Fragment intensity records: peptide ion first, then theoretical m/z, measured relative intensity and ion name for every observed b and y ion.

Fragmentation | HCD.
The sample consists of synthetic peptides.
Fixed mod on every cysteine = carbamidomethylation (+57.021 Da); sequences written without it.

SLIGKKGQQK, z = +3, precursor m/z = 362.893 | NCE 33
147.113/92.7 "y1"|201.123/36.9 "b2"|275.171/11.3 "y2"|294.677/6.5 "y5^2"
314.213/5.5 "b6^2"|358.724/13.4 "y6^2"|387.235/100.0 "y7^2"|403.230/4.0 "y3"
406.753/6.8 "b8^2"|443.777/56.7 "y8^2"|460.251/81.8 "y4"|500.319/4.6 "y9^2"
588.346/92.9 "y5"|716.441/12.7 "y6"|773.463/77.1 "y7"

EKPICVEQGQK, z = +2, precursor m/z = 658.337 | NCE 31
147.113/6.8 "y1"|258.145/6.2 "b2"|332.193/5.1 "y3"|355.198/1.5 "b3"
460.251/9.7 "y4"|468.282/2.0 "b4"|481.242/1.7 "y8^2"|521.255/2.4 "b9^2"
529.769/68.3 "y9^2"|589.294/11.1 "y5"|593.816/7.2 "y10^2"|628.312/1.2 "b5"
688.362/10.1 "y6"|848.393/44.7 "y7"|961.477/13.1 "y8"|1041.503/6.2 "b9"
1058.530/100.0 "y9"|1169.562/1.1 "b10"

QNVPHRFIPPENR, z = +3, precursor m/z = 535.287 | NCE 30
175.119/10.6 "y1"|243.109/18.1 "b2"|289.162/16.1 "y2"|306.659/31.6 "y5^2"
342.177/6.5 "b3"|366.699/1.9 "b6^2"|440.233/13.3 "b7^2"|496.775/1.8 "b8^2"
514.785/7.8 "y8^2"|515.257/27.6 "y4"|583.315/6.1 "y9^2"|612.310/90.3 "y5"
631.841/100.0 "y10^2"|681.375/28.3 "y11^2"|715.370/5.1 "b12^2"|725.394/2.0 "y6"
738.397/13.9 "y12^2"|872.462/4.3 "y7"|992.542/5.4 "b8"